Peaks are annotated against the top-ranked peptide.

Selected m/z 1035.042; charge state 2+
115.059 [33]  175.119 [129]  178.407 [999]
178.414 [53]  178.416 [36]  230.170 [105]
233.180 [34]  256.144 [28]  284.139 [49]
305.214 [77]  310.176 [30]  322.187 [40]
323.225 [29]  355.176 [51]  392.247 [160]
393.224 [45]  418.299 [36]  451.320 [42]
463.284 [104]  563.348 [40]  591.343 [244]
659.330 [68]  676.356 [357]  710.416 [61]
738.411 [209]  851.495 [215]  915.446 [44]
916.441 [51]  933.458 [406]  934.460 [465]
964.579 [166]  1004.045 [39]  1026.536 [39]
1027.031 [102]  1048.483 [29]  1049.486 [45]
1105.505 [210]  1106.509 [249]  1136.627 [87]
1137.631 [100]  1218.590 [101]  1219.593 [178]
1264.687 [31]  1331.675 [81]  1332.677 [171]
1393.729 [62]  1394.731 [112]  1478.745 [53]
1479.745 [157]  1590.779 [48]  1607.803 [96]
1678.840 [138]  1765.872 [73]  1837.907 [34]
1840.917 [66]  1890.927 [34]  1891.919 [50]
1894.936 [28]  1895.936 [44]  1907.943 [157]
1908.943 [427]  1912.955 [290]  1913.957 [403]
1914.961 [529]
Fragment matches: 175.119 is y1, 322.187 is y2, 393.224 is y3, 676.356 is y5, 933.458 is y7, 1048.483 is y8, 1105.505 is y9, 1218.590 is y10, 1331.675 is y11, 1478.745 is y12, 392.247 is b1, 463.284 is b2, 591.343 is b3, 738.411 is b4, 851.495 is b5, 964.579 is b6, 1136.627 is b8, 1264.687 is b9, 1393.729 is b10, 659.330 is y5-NH3, 915.446 is y7-H2O, 563.348 is a3, 710.416 is a4, 1026.536 is precursor-NH3 2+, 355.176 is int PWA, 305.214 is intact tag, 934.460 is y7 M+1, 1106.509 is y9 M+1, 1137.631 is b8 M+1
Best candidate: [TMTpro]-SAQFLIGDQEPWAFR
ID confidence: almost certain
Elemental formula: C90[13C]7H142N22[15N]2O26; Monoisotopic mass: 2068.0703 Da; Peptide ends: one end was not made by the enzyme; Residues the ladder does not order: P11-W12

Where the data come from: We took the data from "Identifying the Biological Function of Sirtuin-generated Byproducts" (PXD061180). Sample species: Homo sapiens. Digest: trypsin. The measurements used Orbitrap Fusion Lumos as the mass spectrometer and HCD for fragmentation.